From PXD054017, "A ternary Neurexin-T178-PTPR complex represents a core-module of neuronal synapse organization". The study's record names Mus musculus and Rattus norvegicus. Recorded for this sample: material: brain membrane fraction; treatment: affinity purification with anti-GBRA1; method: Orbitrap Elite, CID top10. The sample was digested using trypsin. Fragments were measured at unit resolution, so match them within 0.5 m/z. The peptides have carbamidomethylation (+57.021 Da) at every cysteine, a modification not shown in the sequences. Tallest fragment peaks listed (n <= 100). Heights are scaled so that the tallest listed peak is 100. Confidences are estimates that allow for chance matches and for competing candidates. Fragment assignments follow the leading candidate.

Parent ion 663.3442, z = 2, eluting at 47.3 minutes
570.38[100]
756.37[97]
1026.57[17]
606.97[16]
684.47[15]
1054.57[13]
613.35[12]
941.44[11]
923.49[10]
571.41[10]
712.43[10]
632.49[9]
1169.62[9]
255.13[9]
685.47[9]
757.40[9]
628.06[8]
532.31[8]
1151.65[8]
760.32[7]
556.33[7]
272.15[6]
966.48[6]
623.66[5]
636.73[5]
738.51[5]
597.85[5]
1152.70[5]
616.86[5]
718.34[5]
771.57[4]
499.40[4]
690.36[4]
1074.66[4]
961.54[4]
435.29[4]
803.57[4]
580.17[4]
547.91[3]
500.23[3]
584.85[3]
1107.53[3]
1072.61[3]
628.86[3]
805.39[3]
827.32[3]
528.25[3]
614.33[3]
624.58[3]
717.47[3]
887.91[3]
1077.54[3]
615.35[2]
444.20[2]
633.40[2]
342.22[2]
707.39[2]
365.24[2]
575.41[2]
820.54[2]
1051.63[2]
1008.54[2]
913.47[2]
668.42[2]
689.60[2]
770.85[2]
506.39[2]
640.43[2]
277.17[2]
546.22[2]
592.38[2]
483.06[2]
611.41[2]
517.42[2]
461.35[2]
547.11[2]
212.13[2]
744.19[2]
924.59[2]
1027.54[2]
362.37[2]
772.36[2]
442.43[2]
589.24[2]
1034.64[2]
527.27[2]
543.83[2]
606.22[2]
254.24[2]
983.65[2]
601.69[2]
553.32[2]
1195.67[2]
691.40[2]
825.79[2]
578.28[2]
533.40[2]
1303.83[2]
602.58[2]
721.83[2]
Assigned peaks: 365.24 = y3; 461.35 = y4-NH3; 499.40 = b4; 570.38 = b5; 571.41 = b5 M+1; 592.38 = y5-NH3; 717.47 = b6; 756.37 = y6; 757.40 = y6 M+1; 827.32 = y7; 923.49 = y8-H2O; 924.59 = y8-H2O M+1; 941.44 = y8; 961.54 = b8; 1054.57 = y9-H2O; 1072.61 = y9; 1169.62 = y10
Proposed sequence: RPMNAFMLFAK (95%)
Molecular formula: C61H96N16O13S2
Neutral mass: 1324.674 Da